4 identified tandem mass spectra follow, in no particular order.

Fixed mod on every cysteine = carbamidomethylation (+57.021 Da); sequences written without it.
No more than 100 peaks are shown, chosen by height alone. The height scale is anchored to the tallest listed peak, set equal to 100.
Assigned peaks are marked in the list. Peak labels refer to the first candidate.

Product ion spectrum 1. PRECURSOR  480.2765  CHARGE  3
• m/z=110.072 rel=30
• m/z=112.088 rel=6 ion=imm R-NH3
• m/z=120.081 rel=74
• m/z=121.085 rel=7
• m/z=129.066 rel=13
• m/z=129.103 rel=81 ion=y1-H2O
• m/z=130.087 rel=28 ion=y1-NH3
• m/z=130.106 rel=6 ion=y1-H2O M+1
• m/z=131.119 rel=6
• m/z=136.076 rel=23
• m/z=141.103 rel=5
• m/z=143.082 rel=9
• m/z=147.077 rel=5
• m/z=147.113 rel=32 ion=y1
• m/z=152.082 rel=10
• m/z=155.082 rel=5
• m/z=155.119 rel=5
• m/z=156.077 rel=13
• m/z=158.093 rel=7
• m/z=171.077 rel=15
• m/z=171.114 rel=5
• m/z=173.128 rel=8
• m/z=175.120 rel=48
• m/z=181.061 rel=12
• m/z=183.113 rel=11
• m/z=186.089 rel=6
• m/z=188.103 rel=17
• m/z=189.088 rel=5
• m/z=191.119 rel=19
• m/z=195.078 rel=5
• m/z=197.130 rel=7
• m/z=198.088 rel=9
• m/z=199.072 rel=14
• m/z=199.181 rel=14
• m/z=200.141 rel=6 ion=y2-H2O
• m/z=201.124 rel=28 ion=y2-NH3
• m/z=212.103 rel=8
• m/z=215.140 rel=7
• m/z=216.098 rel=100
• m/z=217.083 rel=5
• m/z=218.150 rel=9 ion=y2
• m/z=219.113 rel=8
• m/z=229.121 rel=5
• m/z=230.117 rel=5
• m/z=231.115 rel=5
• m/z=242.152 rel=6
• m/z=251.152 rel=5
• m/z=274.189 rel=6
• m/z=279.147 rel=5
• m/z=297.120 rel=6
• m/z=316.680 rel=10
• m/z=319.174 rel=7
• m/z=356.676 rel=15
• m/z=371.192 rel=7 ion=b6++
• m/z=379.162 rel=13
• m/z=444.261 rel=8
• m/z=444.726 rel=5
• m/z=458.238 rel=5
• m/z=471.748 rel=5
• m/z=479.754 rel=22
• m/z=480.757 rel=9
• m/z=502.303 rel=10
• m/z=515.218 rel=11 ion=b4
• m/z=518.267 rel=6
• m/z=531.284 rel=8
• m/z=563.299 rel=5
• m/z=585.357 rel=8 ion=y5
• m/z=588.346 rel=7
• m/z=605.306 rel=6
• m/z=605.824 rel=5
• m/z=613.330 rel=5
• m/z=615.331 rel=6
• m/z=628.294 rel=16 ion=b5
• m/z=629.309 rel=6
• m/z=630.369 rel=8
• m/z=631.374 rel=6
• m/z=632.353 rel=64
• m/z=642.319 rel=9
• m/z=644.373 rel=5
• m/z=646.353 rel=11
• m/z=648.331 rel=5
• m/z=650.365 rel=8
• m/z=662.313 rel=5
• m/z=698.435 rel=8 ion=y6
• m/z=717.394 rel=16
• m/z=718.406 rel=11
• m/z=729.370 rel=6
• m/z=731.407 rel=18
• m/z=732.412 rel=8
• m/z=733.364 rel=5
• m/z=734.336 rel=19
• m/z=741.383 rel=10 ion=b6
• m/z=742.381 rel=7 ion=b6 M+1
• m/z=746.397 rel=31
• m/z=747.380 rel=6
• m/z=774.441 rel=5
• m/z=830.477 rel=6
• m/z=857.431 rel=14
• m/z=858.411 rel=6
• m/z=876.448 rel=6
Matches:
- QRDDILINRPAK, 90%
Calculated monoisotopic mass: 1437.8052 Da
Mass error: +1.7 ppm
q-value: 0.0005
Observed mass: 1437.808 Da

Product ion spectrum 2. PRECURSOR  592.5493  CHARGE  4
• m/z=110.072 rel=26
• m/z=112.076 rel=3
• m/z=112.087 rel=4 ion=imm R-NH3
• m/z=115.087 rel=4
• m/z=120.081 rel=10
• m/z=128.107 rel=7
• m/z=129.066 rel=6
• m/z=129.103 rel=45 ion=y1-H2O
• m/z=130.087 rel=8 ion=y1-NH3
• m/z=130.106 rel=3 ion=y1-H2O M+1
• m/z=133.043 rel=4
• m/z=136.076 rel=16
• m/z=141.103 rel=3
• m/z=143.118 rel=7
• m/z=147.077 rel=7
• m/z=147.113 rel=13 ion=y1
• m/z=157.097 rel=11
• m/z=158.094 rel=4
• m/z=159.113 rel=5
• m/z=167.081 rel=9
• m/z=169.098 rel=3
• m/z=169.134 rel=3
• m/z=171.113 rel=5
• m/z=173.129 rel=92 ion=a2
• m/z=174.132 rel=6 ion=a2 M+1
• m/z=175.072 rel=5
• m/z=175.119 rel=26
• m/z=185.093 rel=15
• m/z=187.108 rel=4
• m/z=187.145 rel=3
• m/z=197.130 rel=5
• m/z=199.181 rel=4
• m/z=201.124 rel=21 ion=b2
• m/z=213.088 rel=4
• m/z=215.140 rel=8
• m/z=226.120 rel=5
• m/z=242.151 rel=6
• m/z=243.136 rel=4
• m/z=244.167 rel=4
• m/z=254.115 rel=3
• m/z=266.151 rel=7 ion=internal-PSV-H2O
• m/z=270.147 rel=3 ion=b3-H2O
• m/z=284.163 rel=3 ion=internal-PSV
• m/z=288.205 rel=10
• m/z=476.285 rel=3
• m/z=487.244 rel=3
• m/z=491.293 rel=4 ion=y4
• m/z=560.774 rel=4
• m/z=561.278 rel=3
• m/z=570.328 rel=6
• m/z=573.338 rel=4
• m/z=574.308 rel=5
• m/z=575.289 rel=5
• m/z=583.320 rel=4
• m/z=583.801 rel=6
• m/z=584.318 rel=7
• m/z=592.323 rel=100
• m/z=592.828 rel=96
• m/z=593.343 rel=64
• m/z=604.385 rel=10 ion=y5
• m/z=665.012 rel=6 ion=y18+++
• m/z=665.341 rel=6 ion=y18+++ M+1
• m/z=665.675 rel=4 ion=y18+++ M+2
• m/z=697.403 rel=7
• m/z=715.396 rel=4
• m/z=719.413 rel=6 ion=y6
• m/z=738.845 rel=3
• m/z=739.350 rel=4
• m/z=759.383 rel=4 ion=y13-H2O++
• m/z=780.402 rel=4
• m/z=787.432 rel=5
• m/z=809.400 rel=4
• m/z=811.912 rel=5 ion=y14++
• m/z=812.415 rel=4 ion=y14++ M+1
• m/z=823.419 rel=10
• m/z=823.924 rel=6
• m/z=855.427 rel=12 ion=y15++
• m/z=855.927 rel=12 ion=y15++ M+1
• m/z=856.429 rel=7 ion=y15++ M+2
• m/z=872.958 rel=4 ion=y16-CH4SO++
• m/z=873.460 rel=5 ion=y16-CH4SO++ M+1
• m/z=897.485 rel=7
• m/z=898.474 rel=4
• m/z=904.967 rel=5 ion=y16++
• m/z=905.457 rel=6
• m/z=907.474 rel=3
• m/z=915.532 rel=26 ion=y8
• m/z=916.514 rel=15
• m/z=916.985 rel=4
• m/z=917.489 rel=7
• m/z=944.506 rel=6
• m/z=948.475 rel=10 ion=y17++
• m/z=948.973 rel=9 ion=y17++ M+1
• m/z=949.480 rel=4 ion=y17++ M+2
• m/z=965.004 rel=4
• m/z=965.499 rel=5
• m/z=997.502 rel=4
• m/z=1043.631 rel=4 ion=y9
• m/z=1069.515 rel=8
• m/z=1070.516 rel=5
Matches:
- SISSPSVSSETM[Oxidation]DKPVDLSTRK, 99%
Calculated monoisotopic mass: 2366.1635 Da
Mass error: +1.9 ppm
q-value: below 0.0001
Observed mass: 2366.168 Da

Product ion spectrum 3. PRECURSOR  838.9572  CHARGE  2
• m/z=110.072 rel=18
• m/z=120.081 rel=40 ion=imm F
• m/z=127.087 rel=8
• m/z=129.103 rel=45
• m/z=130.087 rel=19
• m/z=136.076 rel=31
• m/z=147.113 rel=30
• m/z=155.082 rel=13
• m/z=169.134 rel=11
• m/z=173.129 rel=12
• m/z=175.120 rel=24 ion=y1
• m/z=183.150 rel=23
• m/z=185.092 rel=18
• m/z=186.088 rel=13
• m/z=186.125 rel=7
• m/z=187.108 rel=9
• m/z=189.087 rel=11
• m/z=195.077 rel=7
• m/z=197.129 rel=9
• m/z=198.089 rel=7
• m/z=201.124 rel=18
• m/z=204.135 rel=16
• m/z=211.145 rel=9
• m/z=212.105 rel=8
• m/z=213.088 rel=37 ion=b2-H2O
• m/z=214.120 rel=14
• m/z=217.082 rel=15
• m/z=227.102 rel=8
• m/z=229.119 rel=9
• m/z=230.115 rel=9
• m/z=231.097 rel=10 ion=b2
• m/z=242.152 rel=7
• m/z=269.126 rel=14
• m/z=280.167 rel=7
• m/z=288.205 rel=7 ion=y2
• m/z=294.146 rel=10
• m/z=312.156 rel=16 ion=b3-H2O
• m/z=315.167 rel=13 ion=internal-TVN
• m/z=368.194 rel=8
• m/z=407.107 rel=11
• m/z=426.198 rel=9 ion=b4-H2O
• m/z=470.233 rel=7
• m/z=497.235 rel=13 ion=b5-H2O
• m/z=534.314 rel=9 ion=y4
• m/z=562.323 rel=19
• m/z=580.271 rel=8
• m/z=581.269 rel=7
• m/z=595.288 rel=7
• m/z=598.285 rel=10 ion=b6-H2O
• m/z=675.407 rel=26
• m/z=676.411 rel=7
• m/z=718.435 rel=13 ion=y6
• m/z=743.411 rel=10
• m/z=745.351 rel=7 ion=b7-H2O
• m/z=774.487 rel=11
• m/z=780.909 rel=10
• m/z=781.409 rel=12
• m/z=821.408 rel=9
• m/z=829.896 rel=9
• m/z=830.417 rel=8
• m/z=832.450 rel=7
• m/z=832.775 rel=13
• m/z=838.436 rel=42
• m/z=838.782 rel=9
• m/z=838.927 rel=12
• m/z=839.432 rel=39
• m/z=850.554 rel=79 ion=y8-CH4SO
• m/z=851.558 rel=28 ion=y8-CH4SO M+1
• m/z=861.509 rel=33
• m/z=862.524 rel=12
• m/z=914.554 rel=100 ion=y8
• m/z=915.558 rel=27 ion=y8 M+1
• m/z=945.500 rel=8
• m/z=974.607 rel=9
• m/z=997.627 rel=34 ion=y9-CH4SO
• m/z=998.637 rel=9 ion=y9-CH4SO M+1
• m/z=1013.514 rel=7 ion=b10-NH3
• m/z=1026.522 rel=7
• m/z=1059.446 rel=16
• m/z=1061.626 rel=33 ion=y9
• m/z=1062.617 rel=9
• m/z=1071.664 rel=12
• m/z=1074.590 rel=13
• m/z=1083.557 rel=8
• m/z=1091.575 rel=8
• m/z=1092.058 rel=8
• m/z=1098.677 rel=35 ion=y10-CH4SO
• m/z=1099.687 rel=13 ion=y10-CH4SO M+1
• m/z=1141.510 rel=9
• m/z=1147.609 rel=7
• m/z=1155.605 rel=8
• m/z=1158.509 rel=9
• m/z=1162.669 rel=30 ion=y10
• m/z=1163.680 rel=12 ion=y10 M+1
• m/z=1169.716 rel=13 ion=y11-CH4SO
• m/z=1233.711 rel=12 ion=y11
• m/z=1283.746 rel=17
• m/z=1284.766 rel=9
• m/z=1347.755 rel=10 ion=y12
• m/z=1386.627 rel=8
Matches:
- ETVNATFPVAIVM[Oxidation]LR, 99%
Calculated monoisotopic mass: 1675.8967 Da
Mass error: +1.9 ppm
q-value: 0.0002
Observed mass: 1675.900 Da

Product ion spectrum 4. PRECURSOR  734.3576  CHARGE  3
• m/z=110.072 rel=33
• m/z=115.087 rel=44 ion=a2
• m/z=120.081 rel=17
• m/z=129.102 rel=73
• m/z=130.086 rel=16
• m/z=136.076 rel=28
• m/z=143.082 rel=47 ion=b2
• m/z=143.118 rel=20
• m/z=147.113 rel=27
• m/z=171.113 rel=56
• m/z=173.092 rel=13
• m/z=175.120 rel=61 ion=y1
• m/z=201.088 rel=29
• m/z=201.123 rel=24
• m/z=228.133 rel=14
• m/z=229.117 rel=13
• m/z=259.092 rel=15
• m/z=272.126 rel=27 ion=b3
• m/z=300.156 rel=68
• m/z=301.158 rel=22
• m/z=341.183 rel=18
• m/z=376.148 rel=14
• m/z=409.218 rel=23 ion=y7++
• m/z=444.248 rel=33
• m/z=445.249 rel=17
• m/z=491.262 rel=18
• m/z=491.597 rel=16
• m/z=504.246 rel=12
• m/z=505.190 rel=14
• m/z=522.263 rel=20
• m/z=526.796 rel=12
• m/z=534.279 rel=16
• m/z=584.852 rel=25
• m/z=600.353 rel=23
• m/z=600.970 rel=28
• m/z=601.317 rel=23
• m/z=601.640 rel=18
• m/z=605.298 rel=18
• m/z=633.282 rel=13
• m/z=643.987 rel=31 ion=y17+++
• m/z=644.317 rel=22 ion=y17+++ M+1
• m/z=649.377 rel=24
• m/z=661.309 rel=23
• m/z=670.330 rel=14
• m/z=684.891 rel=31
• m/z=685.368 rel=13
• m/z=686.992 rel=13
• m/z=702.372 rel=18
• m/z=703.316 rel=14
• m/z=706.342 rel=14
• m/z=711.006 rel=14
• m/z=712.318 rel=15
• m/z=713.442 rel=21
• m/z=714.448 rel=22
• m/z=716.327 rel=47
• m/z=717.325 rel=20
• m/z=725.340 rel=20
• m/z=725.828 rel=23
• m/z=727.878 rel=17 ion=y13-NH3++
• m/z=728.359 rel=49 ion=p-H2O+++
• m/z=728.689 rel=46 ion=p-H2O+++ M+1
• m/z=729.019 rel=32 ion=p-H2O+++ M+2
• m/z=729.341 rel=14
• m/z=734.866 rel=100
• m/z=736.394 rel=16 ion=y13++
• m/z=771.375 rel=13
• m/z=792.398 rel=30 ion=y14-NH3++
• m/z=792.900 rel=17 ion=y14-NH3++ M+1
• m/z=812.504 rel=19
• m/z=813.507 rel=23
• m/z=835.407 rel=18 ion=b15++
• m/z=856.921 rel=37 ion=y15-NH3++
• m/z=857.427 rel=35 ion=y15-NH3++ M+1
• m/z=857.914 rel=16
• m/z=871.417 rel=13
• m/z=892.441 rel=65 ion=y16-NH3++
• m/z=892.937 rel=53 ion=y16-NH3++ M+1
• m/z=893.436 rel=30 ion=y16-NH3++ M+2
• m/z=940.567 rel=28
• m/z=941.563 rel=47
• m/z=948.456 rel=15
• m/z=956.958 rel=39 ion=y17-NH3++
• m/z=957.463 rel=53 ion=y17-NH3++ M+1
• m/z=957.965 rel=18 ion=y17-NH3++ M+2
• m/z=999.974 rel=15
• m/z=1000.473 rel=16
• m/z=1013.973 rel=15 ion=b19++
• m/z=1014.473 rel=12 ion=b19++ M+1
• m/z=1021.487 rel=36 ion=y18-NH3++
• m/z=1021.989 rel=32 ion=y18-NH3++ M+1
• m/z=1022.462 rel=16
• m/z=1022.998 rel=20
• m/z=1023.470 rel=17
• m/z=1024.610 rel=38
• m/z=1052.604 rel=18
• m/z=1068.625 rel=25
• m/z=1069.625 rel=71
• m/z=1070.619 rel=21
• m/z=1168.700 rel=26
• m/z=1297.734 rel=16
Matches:
- AAEEAEEARVQAEREAAQSR, 90%
Calculated monoisotopic mass: 2200.0469 Da
Mass error: +1.9 ppm
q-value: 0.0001
Observed mass: 2200.051 Da

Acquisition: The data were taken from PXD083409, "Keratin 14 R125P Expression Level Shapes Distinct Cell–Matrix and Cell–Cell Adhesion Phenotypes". The sample originates from Homo sapiens. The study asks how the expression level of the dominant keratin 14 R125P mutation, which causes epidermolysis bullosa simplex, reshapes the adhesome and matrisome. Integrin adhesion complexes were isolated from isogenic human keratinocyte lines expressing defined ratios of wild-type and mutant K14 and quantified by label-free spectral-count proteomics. Recorded for this sample: material: integrin adhesion complexes from keratinocytes; time: 72 h culture; extract: DTBP-crosslinked integrin adhesion complex isolation, in-gel trypsin digestion. Proteolysis: trypsin. What were the spectra measured on? Q Exactive HF.